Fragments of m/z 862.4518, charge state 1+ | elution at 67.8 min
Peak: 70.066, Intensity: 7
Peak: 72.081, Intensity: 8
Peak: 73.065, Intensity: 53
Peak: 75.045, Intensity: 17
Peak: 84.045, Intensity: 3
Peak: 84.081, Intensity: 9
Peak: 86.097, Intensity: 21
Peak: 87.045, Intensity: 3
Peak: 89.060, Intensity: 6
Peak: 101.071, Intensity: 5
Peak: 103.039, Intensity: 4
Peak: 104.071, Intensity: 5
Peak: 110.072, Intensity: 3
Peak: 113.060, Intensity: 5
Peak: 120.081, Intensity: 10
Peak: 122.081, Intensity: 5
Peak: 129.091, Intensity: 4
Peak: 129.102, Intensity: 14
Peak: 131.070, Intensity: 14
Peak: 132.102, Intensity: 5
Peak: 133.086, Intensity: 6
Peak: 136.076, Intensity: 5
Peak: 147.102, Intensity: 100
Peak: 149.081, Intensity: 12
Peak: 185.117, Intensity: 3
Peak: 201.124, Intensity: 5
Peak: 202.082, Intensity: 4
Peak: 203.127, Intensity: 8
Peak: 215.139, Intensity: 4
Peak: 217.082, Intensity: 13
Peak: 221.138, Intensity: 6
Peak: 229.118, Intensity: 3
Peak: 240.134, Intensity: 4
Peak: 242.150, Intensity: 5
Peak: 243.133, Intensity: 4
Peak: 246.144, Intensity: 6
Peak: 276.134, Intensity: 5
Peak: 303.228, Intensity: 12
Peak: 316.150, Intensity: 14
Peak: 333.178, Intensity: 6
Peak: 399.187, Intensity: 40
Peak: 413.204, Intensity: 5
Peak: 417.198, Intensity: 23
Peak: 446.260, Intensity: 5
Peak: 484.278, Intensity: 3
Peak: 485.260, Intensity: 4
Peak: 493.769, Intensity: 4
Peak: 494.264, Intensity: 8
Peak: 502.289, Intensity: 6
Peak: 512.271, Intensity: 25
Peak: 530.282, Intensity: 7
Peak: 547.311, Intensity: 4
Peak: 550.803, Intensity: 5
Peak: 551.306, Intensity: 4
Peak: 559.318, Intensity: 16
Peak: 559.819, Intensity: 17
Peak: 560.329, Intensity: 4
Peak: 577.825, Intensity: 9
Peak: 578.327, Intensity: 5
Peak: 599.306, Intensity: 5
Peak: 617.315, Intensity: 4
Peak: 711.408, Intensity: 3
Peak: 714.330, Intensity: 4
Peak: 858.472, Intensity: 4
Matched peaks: b4-H2O at 399.187; b5-H2O at 512.271; b4 at 417.198; imm(L/I) at 86.097; b3 at 316.150; b2 at 217.082; imm(V) at 72.081; b5 at 530.282; y3 at 333.178; y2 at 246.144; a5 at 502.289; b6-H2O at 599.306; y1 at 132.102; y4 at 446.260; b6 at 617.315; b7-NH3 at 714.330; y5 at 547.311; imm(E-H2O) at 84.045
Ranked matches:
1) SEVTISNL, 0.99
Calculated mass: 861.4444 Da; Mass error: +0.2 ppm; Intensity explained: 31%; Protein match: HEAT repeat-containing protein 1 (HEATR1, Q9H583); Taxon: Homo sapiens; Stretches of unproven order: S1-E2

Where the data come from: Sample species: Homo sapiens. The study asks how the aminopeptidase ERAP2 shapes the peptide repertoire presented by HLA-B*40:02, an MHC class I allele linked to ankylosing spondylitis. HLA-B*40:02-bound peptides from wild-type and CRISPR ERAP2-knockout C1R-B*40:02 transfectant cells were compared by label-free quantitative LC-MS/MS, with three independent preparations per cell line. HLA class I peptides immunopurified from 1x10^9 cells with W6/32 antibody, eluted with 1% TFA, 5 kDa filtered; Reprosil C18-Aqua capillary column, 180 min 7-40% acetonitrile gradient, Q Exactive Plus data-dependent MS/MS. The peptides were not produced by a protease digestion step. Frag. method: HCD.